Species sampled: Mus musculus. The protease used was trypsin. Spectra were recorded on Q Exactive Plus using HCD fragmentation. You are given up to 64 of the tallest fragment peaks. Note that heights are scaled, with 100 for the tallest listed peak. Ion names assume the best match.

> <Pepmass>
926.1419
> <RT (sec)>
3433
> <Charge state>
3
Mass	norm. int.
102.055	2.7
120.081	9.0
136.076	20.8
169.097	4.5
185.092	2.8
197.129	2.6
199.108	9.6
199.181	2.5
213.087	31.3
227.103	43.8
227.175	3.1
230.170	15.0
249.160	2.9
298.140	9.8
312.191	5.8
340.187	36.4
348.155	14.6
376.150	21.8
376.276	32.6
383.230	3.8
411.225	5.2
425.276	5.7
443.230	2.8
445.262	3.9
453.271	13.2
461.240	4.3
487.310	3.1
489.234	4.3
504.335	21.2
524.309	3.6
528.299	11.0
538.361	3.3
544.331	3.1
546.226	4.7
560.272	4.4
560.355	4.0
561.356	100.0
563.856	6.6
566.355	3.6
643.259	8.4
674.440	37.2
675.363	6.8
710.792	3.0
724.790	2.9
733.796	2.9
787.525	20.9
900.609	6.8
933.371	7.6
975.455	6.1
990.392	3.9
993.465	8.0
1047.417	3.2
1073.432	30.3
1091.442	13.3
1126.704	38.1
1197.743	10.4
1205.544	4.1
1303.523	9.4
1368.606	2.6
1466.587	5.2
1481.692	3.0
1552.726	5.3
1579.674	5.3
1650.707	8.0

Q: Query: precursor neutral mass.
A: From (m/z − 1.00728) × 3 we get 2775.404 Da.

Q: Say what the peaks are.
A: y1 (376.276), y2 (504.335), y3 (561.356), y4 (674.440), y5 (787.525), y6 (900.609), y8 (1126.704), y8²⁺ (563.856), y9 (1197.743), b2 (445.262), b5 (933.371), b6 (990.392), b7 (1091.442), b9 (1303.523), b10 (1466.587), b11 (1579.674), b12 (1650.707), y2-NH3 (487.310), y3-NH3 (544.331), b3-H3PO4 (528.299), b4-H3PO4 (675.363), b7-H3PO4 (993.465), b7-H2O (1073.432), b9-H3PO4 (1205.544), b10-H3PO4 (1368.606), b11-H3PO4 (1481.692), b12-H3PO4 (1552.726), int(AP) (169.097), int(PD-CO) (185.092), int(TP) (199.108), int(IL-CO) (199.181), int(PD) (213.087), int(PE) (227.103), int(IL) (227.175), int(APE) (298.140), int(PEI) (340.187), int(PDY) (376.150), int(IAPE) (411.225), int(PEIL) (453.271), int(PDYI) (489.234), int(PDYIA) (560.272), int(PEILL) (566.355), imm E (102.055), imm F (120.081), imm Y (136.076), tag ion (230.170)

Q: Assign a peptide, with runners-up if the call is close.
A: (+229.16)-TNT(+79.97)FC(+57.02)GTPDYIAPEILLGQK(+229.16)
Probability: 0.98

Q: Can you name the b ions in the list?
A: b2, b5, b6, b7, b9, b10, b11 and b12.

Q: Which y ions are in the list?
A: y1, y2, y3, y4, y5, y6, y8 and y9.

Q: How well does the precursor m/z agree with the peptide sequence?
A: Theoretical m/z = 926.1393, thus error = +2.8 ppm.